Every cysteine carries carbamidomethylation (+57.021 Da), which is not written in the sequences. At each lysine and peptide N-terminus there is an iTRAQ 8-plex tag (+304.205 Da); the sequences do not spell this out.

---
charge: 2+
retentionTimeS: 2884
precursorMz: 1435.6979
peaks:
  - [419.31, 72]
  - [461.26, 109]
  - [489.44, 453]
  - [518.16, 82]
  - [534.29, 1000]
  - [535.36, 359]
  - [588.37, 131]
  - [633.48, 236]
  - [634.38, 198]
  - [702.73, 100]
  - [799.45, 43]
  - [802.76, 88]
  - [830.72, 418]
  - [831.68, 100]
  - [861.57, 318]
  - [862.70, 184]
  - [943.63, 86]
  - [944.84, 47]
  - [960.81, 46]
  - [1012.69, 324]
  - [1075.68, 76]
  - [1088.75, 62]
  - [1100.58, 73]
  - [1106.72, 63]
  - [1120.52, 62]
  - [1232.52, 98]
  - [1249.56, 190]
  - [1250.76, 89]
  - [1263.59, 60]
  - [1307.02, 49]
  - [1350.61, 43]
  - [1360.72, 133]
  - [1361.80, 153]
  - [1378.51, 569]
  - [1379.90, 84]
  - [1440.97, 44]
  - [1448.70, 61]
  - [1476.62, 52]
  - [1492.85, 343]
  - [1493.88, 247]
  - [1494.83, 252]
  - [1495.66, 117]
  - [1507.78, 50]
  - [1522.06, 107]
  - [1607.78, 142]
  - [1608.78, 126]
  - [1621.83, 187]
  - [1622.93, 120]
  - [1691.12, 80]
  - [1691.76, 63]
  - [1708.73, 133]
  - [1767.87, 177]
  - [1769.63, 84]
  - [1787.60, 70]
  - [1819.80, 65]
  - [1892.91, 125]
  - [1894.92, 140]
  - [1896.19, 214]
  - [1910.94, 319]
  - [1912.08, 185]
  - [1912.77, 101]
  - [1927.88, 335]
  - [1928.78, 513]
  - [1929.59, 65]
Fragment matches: 534.29 [y4], 633.48 [y5], 861.57 [y7], 1249.56 [y11], 1607.78 [y14], 1767.87 [y15], 1927.88 [y16], 489.44 [b2], 588.37 [b3], 830.72 [b5], 943.63 [b6], 1492.85 [b10], 1621.83 [b11], 1894.92 [b14], 419.31 [y3-H2O], 1088.75 [y9-NH3], 1361.80 [y12-NH3], 1476.62 [y13-NH3], 1691.76 [b12-NH3], 802.76 [a5], 1075.68 [a7], 1360.72 [b9-NH3 or y12-H2O], 535.36 [y4 isotope], 831.68 [b5 isotope], 862.70 [y7 isotope], 1250.76 [y11 isotope], 1608.78 [y14 isotope], 1622.93 [b11 isotope]
Peptide candidates:
#1 ALVLELCCNDESGEDVEVPYVR: 0.99
Calculated mass: 2869.3781 Da | Intensity explained: 54% | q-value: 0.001 | Source protein: Ubiquitin-like modifier-activating enzyme 1 (Uba1, Q5U300) | Observed mass: 2869.381 Da

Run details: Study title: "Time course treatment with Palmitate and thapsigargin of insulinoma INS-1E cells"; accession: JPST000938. The sample was obtained from Rattus rattus. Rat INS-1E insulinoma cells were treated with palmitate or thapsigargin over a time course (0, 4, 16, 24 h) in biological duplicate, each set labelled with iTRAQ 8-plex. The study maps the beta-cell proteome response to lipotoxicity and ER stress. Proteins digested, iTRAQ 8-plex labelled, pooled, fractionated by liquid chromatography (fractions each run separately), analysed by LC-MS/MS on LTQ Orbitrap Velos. The sample: material: INS-1E insulinoma cells; strain: INS-1E. Enzyme used for proteolysis: trypsin. Data were collected with CID fragmentation on LTQ Orbitrap Velos. MS2 resolution: low (0.5 m/z tolerance).